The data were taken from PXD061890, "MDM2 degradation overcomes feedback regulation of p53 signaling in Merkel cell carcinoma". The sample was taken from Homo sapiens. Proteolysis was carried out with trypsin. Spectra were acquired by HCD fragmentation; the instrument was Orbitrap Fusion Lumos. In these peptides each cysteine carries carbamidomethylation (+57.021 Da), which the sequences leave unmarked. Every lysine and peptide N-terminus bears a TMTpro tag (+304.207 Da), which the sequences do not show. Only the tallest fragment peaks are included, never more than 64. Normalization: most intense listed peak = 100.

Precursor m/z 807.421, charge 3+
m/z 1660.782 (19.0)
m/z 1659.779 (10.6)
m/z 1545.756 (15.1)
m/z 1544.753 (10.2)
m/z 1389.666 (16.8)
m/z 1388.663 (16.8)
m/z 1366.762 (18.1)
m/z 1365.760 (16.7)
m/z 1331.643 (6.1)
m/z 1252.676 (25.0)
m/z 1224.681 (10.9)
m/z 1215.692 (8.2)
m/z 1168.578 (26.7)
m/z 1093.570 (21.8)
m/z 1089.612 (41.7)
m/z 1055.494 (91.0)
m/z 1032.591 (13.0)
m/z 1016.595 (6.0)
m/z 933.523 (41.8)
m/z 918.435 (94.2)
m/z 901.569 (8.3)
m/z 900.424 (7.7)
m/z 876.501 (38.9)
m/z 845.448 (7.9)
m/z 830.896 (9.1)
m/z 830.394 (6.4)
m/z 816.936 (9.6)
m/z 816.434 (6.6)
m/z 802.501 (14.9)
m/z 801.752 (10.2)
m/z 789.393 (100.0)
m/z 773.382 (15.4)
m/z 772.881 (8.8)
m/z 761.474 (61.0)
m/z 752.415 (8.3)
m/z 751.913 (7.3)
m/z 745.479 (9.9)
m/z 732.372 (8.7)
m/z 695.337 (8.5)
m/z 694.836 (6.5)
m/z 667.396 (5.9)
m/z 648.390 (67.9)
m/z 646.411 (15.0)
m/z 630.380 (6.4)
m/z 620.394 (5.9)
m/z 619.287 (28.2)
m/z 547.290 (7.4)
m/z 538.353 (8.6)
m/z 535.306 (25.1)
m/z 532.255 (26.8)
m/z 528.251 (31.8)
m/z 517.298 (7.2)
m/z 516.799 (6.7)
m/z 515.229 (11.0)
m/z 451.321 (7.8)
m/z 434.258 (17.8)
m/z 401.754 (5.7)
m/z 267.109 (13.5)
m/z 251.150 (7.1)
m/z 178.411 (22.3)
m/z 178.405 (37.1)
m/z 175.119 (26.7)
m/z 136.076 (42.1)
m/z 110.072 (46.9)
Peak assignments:
* 175.119 = y1+ +R
* 532.255 = y4+ +PME
* 619.287 = y5+ +S
* 732.372 = y6+ +L
* 789.393 = y7+ +G
* 918.435 = y8+ +E
* 1055.494 = y9+ +H
* 528.251 = y9++
* 1168.578 = y10+ +L
* 1331.643 = y11+ +Y
* 1388.663 = y12+ +G
* 694.836 = y12++
* 1544.753 = y14+ +GV
* 772.881 = y14++
* 1659.779 = y15+ +N[+0.9840]
* 830.394 = y15++
* 434.258 = b1+ +E
* 535.306 = b2+ +T
* 648.390 = b3+ +L
* 761.474 = b4+ +L
* 876.501 = b5+ +N[+0.9840]
* 933.523 = b6+ +G
* 1032.591 = b7+ +V
* 1089.612 = b8+ +G
* 1252.676 = b9+ +Y
* 1365.760 = b10+ +L
* 751.913 = b11++ +H
* 816.434 = b12++ +E
* 515.229 = y4-NH3+
* 900.424 = y8-H2O+
* 517.298 = b2-H2O+
* 630.380 = b3-H2O+
* 620.394 = a3+
* 1224.681 = a9+
* 801.752 = p-NH3+++
* 251.150 = LH internal
* 267.109 = HE internal
* 110.072 = H immonium
* 136.076 = Y immonium
* 695.337 = y12++ M+1
* 752.415 = b11++ M+1
* 773.382 = y14++ M+1
* 816.936 = b12++ M+1
* 830.896 = y15++ M+1
* 1366.762 = b10+ M+1
* 1389.666 = y12+ M+1
* 1545.756 = y14+ M+1
* 1660.782 = y15+ M+1
Match: ETLLN[+0.9840]GVGYLHEGLSPMER
Confidence in the match: 99%
Mods: deamidation on N5 | Elemental formula: C100[13C]7H171N25[15N]2O34S | Monoisotopic mass: 2419.2378 Da | Matched intensity: 86% | Bond coverage: 16 of 18 | Measured neutral mass: 2419.241 Da